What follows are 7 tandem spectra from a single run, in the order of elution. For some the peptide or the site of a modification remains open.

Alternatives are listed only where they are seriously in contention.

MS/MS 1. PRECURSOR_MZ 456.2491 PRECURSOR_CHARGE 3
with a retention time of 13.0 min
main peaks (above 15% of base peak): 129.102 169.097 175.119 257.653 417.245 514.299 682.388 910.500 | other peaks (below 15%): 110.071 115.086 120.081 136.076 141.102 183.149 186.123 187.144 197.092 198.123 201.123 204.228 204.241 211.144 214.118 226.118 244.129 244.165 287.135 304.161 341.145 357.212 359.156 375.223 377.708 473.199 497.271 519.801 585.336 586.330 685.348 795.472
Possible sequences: {"VNN[+0.9840]KDLPAPIER": "95%"}
Error: +0.2 ppm; Precursor neutral mass: 1365.725 Da
Annotation: 514.299 = y4; 682.388 = y6; 175.119 = y1; 257.653 = y4^2; 417.245 = y3; 910.500 = y8; 169.097 = int(PA); 795.472 = y7; 585.336 = y5; 183.149 = int(LP-CO); 304.161 = y2; 497.271 = y4-NH3; 141.102 = int(PA-CO); 244.129 = int(N[+0.9840]K); 211.144 = int(LP); 214.118 = b2; 359.156 = int(N[+0.9840]KD); 287.135 = y2-NH3; 197.092 = b2-NH3; 685.348 = b6; 186.123 = a2; 519.801 = y9^2; 357.212 = int(KDL); 473.199 = int(NN[+0.9840]KD)

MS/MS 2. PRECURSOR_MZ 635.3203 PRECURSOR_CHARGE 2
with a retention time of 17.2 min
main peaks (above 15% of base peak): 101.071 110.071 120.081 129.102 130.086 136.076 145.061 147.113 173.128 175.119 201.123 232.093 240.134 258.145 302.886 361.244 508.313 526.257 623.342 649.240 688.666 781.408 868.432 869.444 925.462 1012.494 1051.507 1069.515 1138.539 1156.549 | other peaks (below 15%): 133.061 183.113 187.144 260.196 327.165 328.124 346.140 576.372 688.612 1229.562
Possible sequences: {"ISGSTPC[+71.0371]PPPSR": "35%"}
Precursor neutral mass: 1268.626 Da
Annotation: 1156.549 = y11; 173.128 = a2; 201.123 = b2; 1069.515 = y10; 925.462 = y8; 175.119 = y1; 240.134 = b3-H2O; 145.061 = int(SG); 1012.494 = y9; 1138.539 = y11-H2O; 1051.507 = y10-H2O; 258.145 = b3; 526.257 = y10-H2O^2; 232.093 = int(SGS); 327.165 = b4-H2O; 183.113 = b2-H2O

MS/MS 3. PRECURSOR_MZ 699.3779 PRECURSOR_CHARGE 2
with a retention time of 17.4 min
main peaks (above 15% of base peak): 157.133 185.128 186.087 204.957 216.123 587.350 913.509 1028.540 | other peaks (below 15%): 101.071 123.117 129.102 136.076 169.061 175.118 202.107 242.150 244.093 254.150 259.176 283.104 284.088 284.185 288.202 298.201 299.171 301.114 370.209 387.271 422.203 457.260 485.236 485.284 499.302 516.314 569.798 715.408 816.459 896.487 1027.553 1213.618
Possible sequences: {"ALGQN[+0.9840]PTQAEVLR": "85%"}
Error: +7.3 ppm; Precursor neutral mass: 1396.741 Da
Annotation: 913.509 = y8; 157.133 = a2; 185.128 = b2; 1028.540 = y9; 587.350 = y5; 186.087 = int(GQ); 1213.618 = y11; 301.114 = int(GQN[+0.9840]); 457.260 = y8^2; 175.118 = y1; 715.408 = y6; 816.459 = y7; 516.314 = y4; 101.071 = imm. Q; 288.202 = y2; 387.271 = y3; 299.171 = int(LGQ); 896.487 = y8-NH3; 242.150 = b3; 485.236 = b5; 569.798 = y10-H2O^2; 370.209 = b4; 244.093 = int(QN[+0.9840])

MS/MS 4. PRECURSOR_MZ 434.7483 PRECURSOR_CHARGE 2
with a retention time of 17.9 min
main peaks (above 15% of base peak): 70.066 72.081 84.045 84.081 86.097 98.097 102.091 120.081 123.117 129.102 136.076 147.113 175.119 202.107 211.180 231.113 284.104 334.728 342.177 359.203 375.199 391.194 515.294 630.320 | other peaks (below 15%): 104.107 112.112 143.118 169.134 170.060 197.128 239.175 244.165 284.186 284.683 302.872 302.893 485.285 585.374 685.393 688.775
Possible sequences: {"[+26.0157]-LVDGVPSR": "85%"}
Error: +0.7 ppm; Precursor neutral mass: 867.482 Da
Annotation: 86.097 = imm. L/I; 211.180 = a2; 630.320 = y6; 72.081 = imm. V; 515.294 = y5; 70.066 = imm. P; 359.203 = y3; 175.119 = y1; 342.177 = y3-NH3; 112.112 = a1; 197.128 = int(VP); 239.175 = b2; 169.134 = int(VP-CO)

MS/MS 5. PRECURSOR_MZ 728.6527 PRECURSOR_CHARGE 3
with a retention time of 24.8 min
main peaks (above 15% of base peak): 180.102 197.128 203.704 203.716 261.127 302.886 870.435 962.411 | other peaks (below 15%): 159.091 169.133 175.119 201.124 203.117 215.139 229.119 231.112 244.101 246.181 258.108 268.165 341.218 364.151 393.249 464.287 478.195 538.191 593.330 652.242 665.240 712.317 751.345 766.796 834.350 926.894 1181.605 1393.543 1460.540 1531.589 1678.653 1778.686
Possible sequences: {"LM[+15.9949]AGQEDSNGC[+57.0215]INYEAFVK + a sodium ion in place of a proton (+21.982 Da) (site open)": "40%"}
Precursor neutral mass: 2182.936 Da
Annotation: 962.411 = y17^2; 261.127 = b2; 870.435 = y7; 197.128 = y3^2; 246.181 = y2; 464.287 = y4; 393.249 = y3; 593.330 = y5; 834.350 = y14^2; 926.894 = y16^2; 268.165 = b3-CH4SO; 478.195 = int(NYEA); 364.151 = int(YEA)

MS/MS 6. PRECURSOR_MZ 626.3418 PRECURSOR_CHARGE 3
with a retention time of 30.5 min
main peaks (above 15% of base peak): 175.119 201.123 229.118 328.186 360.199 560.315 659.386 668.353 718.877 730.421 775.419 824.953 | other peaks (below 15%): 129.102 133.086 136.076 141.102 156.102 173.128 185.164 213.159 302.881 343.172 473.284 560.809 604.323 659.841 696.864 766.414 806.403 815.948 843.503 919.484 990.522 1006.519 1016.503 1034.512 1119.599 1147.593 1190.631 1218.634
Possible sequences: none found
Precursor neutral mass: 1876.004 Da

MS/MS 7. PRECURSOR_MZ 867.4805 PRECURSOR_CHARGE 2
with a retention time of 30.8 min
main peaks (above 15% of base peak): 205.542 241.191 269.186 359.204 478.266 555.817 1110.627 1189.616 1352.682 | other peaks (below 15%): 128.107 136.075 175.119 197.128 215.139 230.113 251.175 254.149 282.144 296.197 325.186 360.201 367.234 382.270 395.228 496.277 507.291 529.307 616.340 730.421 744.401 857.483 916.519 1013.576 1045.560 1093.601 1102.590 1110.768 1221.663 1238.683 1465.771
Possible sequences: {"[+42.0106]-LLIYSGSTLQSGIPSR": "80%"}
Precursor neutral mass: 1732.946 Da
Annotation: 269.186 = b2; 1352.682 = y13; 359.204 = y3; 241.191 = a2; 1189.616 = y12; 1102.590 = y11; 1465.771 = y14; 128.107 = a1; 382.270 = b3; 175.119 = y1; 616.340 = y6; 1045.560 = y10; 529.307 = y5; 857.483 = y8; 136.075 = imm. Y; 744.401 = y7; 251.175 = b2-H2O

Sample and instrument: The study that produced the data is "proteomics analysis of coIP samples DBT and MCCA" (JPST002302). In terms of species, the sample is from Mus musculus. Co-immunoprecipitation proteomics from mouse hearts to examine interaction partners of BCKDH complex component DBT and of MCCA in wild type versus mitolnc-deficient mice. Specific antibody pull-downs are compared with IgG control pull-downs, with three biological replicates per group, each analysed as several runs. The sample: treatment: IgG control pull-down. The digesting enzyme was trypsin. Acquisition: HCD on Q Exactive.